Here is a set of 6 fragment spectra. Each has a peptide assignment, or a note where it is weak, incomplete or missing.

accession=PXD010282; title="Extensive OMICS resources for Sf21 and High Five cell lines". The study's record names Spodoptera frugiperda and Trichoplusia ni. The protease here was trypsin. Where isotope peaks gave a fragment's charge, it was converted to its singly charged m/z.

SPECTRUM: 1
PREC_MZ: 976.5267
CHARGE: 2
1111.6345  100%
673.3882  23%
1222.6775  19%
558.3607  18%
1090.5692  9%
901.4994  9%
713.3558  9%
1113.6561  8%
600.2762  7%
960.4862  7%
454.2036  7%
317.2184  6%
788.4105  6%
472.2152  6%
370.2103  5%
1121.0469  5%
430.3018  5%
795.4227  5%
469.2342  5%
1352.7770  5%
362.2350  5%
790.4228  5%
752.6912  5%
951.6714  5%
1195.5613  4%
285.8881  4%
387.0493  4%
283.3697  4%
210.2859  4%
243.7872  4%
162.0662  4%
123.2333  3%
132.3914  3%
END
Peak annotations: [(1111.6345, "y10+"), (673.3882, "y6+"), (1222.6775, "y11-NH3+"), (558.3607, "y5+"), (901.4994, "y8+"), (713.3558, "b9+"), (600.2762, "b8+"), (454.2036, "b7-H2O+"), (317.2184, "y3+"), (788.4105, "y7+"), (472.2152, "b7+"), (370.2103, "QLQ internal"), (430.3018, "y4+"), (1352.7770, "y12+")]
Best match: AGGSAGAQLQPLLDN(deam)QIGLK
Chance of being right: 98%
Explained intensity: 71%
Cleavages seen: 10 of 19
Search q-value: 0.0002

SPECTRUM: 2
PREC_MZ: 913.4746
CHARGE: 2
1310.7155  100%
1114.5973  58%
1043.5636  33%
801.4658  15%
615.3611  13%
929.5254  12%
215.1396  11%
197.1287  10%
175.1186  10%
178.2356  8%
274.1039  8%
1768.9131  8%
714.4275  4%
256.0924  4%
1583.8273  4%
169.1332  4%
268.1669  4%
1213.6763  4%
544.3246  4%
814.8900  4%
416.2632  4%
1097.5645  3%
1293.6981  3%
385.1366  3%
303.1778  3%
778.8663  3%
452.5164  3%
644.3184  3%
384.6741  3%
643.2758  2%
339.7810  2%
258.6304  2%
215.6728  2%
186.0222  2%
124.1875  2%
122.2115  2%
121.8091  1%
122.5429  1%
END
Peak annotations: [(1310.7155, "y12+"), (1114.5973, "y10+"), (1043.5636, "y9+"), (801.4658, "y7+"), (615.3611, "y5+"), (929.5254, "y8+"), (215.1396, "a2+"), (197.1287, "PV internal"), (175.1186, "y1+"), (274.1039, "N(deam)GT internal"), (714.4275, "y6+"), (256.0924, "N(deam)GT-H2O internal"), (1583.8273, "y15+"), (169.1332, "PV-CO internal"), (268.1669, "PVA internal"), (1213.6763, "y11+"), (544.3246, "y4+"), (416.2632, "y3+"), (1097.5645, "y10-NH3+"), (1293.6981, "y12-NH3+"), (303.1778, "y2+")]
Best match: EIN(deam)GTPVANQSVAQLQR
Chance of being right: 90%
Explained intensity: 86%
Cleavages seen: 13 of 16

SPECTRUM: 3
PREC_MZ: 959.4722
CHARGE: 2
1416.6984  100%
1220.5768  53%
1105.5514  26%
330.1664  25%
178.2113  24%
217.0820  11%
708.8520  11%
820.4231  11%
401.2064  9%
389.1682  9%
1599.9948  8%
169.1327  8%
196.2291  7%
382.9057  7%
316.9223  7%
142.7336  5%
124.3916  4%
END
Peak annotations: [(1416.6984, "y14+"), (1220.5768, "y12+"), (1105.5514, "y11+"), (330.1664, "b3+"), (217.0820, "b2+"), (708.8520, "y14++"), (820.4231, "y8+"), (401.2064, "b4+")]
Best match: TDIATPVN(deam)GLDSNTNSAVK
Chance of being right: 90%
Explained intensity: 75%
Cleavages seen: 7 of 18

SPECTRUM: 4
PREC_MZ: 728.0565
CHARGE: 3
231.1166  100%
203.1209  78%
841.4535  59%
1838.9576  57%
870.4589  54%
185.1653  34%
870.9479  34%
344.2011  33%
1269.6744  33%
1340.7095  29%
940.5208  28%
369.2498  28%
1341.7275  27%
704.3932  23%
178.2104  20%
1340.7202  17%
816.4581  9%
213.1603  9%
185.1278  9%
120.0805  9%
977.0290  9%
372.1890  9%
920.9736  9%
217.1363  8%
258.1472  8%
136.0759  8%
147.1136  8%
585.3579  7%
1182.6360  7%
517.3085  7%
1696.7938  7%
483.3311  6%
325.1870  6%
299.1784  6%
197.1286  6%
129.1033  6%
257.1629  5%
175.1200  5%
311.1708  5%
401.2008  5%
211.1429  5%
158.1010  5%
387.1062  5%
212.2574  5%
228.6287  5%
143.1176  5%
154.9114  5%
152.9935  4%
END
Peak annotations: [(231.1166, "b2+"), (203.1209, "a2+"), (841.4535, "y8+"), (1838.9576, "y19+"), (870.4589, "y18++"), (185.1653, "VI-CO internal"), (344.2011, "b3+"), (1269.6744, "y12+"), (940.5208, "y9+"), (369.2498, "VIVG internal"), (1341.7275, "b14+"), (704.3932, "y7+"), (1340.7202, "y13+"), (213.1603, "VI internal"), (185.1278, "IA internal"), (258.1472, "y2-NH3+"), (147.1136, "y1+"), (1182.6360, "y11+"), (129.1033, "y1-H2O+"), (257.1629, "y2-H2O+"), (401.2008, "IASE internal")]
Best match: MVIVGN(deam)GGIASEIVHATSGIQK
Chance of being right: 90%
Explained intensity: 72%
Cleavages seen: 10 of 21

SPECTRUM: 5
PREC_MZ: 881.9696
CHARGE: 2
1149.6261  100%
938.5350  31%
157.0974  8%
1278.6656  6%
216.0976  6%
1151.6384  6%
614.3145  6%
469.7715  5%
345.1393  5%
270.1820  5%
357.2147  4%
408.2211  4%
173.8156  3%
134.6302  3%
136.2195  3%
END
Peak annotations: [(1149.6261, "y10+"), (938.5350, "y8+"), (157.0974, "b1+"), (1278.6656, "y11+"), (216.0976, "SQ internal"), (614.3145, "b5+"), (469.7715, "y8++"), (345.1393, "SQE internal"), (270.1820, "b2+"), (357.2147, "b3+")]
Best match: (carb)-LLSQEPNPPIDEVIR
Chance of being right: 40%

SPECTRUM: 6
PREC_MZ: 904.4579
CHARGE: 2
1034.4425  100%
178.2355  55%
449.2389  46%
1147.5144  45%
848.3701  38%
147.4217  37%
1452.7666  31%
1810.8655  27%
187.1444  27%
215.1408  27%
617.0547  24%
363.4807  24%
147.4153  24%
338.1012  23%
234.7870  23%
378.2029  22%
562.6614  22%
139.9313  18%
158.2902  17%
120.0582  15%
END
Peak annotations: [(1034.4425, "y10+"), (449.2389, "b4+"), (1147.5144, "y11+"), (848.3701, "y8+"), (187.1444, "a2+"), (215.1408, "b2+"), (378.2029, "b3+")]
Best match: TIYALVLGENN(deam)AADQSK
Chance of being right: 40%
Other contenders: TIYALVLGEN(deam)NAADQSK - 40%; TIYALVLGENNAADQ(deam)SK - 5%
Too few site-determining ions to place the modification firmly.